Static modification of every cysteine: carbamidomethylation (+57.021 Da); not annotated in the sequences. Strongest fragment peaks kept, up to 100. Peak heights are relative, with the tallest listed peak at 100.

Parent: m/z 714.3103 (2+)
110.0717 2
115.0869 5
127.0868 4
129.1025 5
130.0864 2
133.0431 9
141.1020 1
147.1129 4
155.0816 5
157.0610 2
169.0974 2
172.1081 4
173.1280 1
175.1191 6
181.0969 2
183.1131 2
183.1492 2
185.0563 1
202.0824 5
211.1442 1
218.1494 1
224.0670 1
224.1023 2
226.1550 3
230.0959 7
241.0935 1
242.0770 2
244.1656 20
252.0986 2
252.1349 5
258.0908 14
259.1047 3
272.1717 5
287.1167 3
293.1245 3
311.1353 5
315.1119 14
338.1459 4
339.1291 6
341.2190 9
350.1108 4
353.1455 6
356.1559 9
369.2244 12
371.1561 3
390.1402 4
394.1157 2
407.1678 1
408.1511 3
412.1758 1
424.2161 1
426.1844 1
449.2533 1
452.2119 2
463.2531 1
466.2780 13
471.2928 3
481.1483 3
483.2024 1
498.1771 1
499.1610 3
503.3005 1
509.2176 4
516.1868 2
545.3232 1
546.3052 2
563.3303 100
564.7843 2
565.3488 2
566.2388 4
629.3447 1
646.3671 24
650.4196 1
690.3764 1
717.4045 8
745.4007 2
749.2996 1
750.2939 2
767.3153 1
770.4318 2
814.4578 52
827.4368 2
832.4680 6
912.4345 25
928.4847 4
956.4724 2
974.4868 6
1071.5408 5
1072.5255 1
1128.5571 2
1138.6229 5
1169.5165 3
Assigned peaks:
  175.1191 y1 +R
  272.1717 y2 +P
  369.2244 y3 +P
  466.2780 y4 +P
  563.3303 y5 +P
  912.4345 y8 +PAT[+79.9663]
  1169.5165 y10 +PC
  202.0824 b2 +SN
  259.1047 b3 +G
  356.1559 b4 +P
  516.1868 b5 +C
  449.2533 y4-NH3
  546.3052 y5-NH3
  646.3671 y6-H3PO4
  717.4045 y7-H3PO4
  814.4578 y8-H3PO4
  974.4868 y9-H3PO4
  1071.5408 y10-H3PO4
  1128.5571 y11-H3PO4
  564.7843 y11-H3PO4^2
  185.0563 b2-NH3
  241.0935 b3-H2O
  242.0770 b3-NH3
  338.1459 b4-H2O
  339.1291 b4-NH3
  498.1771 b5-H2O
  499.1610 b5-NH3
  767.3153 b8-H3PO4
  127.0868 int. GP-CO
  141.1020 int. PA-CO
  155.0816 int. GP
  169.0974 int. PA
  230.0959 int. PC-CO
  258.0908 int. PC
  315.1119 int. GPC
  350.1108 int. PAT[+79.9663]
  133.0431 immonium C(cam)
Best candidate: SNGPCPAT[+79.9663]PPPPR
Match probability: 99%
Mods: phosphorylation on T8
Explained intensity: 70%
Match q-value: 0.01
Order taken from the database: S1-N2, P6-T8

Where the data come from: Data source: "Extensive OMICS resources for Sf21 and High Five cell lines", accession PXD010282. Species in the dataset: Spodoptera frugiperda and Trichoplusia ni. Recorded for this sample: strain: Sf21; material: cells; extract: tryptic peptides, high pH reversed-phase prefractionated; method: MaxQuant Andromeda peak list, HCD FTMS. enzyme=trypsin. The peak lists were processed by MaxQuant, which moves fragments of known charge to their 1+ m/z.